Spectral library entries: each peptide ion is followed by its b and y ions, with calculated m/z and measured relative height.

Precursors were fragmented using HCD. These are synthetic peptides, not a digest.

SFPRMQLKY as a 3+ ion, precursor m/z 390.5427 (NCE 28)
182.081 [9](y1) 235.108 [11](b2) 310.176 [11](y2)
419.734 [2](y6^2+) 423.260 [2](y3) 468.260 [100](y7^2+)
541.794 [1](y8^2+)

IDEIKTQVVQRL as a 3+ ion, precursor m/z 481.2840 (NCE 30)
229.118 [18](b2) 288.203 [4](y2) 358.161 [8](b3)
416.262 [13](y3) 486.303 [32](y8^2+) 515.330 [23](y4)
542.846 [21](y9^2+) 599.340 [7](b5) 607.367 [21](y10^2+)
614.398 [15](y5) 655.875 [10](b11^2+) 664.880 [100](y11^2+)
742.457 [17](y6) 843.505 [44](y7) 971.600 [13](y8)

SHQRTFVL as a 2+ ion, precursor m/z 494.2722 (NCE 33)
132.102 [34](y1) 225.098 [66](b2) 231.170 [14](y2)
305.656 [30](b5^2+) 353.157 [5](b3) 379.191 [79](b6^2+)
428.725 [24](b7^2+) 450.756 [24](y7^2+) 509.258 [6](b4)
610.306 [14](b5) 635.388 [18](y5) 757.374 [59](b6)
763.446 [100](y6) 856.442 [22](b7) 900.505 [3](y7)

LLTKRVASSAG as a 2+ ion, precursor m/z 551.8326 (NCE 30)
147.076 [16](y2) 227.175 [51](b2) 234.108 [7](y3)
321.140 [6](y4) 328.223 [4](b3) 388.225 [6](y8^2+)
391.766 [5](b7^2+) 392.178 [3](y5) 435.282 [7](b8^2+)
438.749 [61](y9^2+) 478.798 [12](b9^2+) 495.291 [47](y10^2+)
514.317 [30](b10^2+) 612.419 [4](b5) 647.347 [14](y7)
775.442 [20](y8) 782.525 [17](b7) 869.557 [4](b8)
876.490 [100](y9) 956.589 [6](b9) 989.574 [8](y10)

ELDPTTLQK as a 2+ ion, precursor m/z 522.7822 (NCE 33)
147.113 [14](y1) 243.134 [8](b2) 275.171 [16](y2)
344.205 [61](y6^2+) 358.161 [1](b3) 388.255 [16](y3)
401.719 [4](y7^2+) 489.303 [25](y4) 590.351 [29](y5)
657.309 [1](b6) 687.404 [100](y6) 802.430 [36](y7)
915.515 [1](y8)

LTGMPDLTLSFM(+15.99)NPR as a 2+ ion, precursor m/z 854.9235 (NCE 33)
175.119 [4](y1) 215.139 [24](b2) 272.160 [86](b3)
386.215 [14](y3) 403.201 [10](b4) 533.250 [12](y4)
615.281 [4](b6) 653.827 [39](y11^2+) 680.318 [22](y5)
719.347 [2](y12^2+) 728.365 [2](b7) 767.350 [63](y6)
880.435 [43](y7) 981.482 [51](y8) 1094.566 [24](y9)
1209.593 [14](y10) 1306.646 [100](y11) 1494.708 [6](y13)

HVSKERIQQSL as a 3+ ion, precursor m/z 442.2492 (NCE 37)
110.071 [100](Imm-H) 132.102 [45](y1) 219.134 [25](y2)
237.135 [92](b2) 324.167 [8](b3) 369.206 [22](b6^2+)
425.748 [7](b7^2+) 452.262 [2](b4) 489.778 [37](b8^2+)
501.291 [8](y8^2+) 544.807 [2](y9^2+) 553.807 [15](b9^2+)
597.323 [5](b10^2+) 737.405 [2](b6) 744.436 [2](y6)
850.489 [2](b7) 978.548 [4](b8)

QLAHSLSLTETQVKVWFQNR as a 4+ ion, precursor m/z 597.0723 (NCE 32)
175.119 [15](y1) 242.150 [9](b2) 269.143 [2](b5^2+)
282.648 [1](y4^2+) 289.162 [10](y2) 313.187 [3](b3)
369.201 [3](b7^2+) 375.688 [2](y5^2+) 417.220 [28](y3)
425.222 [3](y6^2+) 450.246 [8](b4) 476.267 [2](b9^2+)
489.269 [19](y7^2+) 537.278 [8](b5) 538.804 [16](y8^2+)
564.289 [50](y4) 579.309 [6](y14^3+) 591.312 [7](b11^2+)
602.833 [11](y9^2+) 650.362 [9](b6) 653.357 [75](y10^2+)
691.701 [9](y17^3+) 715.380 [5](y18^3+) 717.878 [53](y11^2+)
737.394 [26](b7) 750.368 [99](y5) 768.402 [100](y12^2+)
824.944 [23](y13^2+) 849.437 [74](y6) 868.460 [37](y14^2+)
925.002 [3](y15^2+) 968.518 [6](y16^2+) 977.532 [45](y7)
1076.600 [21](y8) 1204.659 [6](y9) 1305.706 [2](y10)

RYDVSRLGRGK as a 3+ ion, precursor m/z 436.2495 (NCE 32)
147.113 [22](y1) 204.134 [6](y2) 265.674 [3](y5^2+)
320.172 [6](b2) 389.204 [9](b6^2+) 417.257 [16](y4)
435.199 [100](b3) 436.775 [78](y8^2+) 474.257 [3](b8^2+)
494.288 [12](y9^2+) 530.341 [25](y5) 534.267 [19](b4)
552.307 [3](b9^2+) 575.820 [22](y10^2+) 580.818 [6](b10^2+)
621.299 [6](b5)

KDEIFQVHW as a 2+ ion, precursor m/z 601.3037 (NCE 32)
205.097 [17](y1) 244.129 [15](b2) 342.156 [100](y2)
373.172 [10](b3) 381.195 [2](b6^2+) 441.224 [21](y3)
486.256 [11](b4) 499.259 [16](b8^2+) 569.283 [9](y4)
633.324 [13](b5) 716.352 [33](y5) 761.383 [15](b6)
829.436 [13](y6) 860.451 [47](b7) 958.478 [14](y7)
997.510 [9](b8) 1073.505 [33](y8)

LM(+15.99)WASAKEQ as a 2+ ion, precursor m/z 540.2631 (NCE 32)
147.076 [21](y1) 261.127 [84](b2) 276.119 [5](y2)
404.214 [34](y3) 447.206 [16](b3) 475.251 [19](y4)
483.721 [9](y8^2+) 518.243 [3](b4) 562.283 [59](y5)
633.320 [52](y6) 819.400 [100](y7) 933.450 [2](b8)
966.435 [7](y8)

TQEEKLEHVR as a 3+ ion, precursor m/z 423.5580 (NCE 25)
175.119 [5](y1) 206.127 [6](y3^2+) 230.114 [31](b2)
270.648 [2](y4^2+) 274.187 [6](y2) 327.190 [4](y5^2+)
359.156 [3](b3) 391.238 [15](y6^2+) 411.246 [18](y3)
429.714 [1](b7^2+) 455.759 [18](y7^2+) 488.199 [1](b4)
498.243 [1](b8^2+) 520.280 [100](y8^2+) 540.289 [16](y4)
584.309 [19](y9^2+) 653.373 [12](y5) 781.468 [3](y6)
910.510 [1](y7)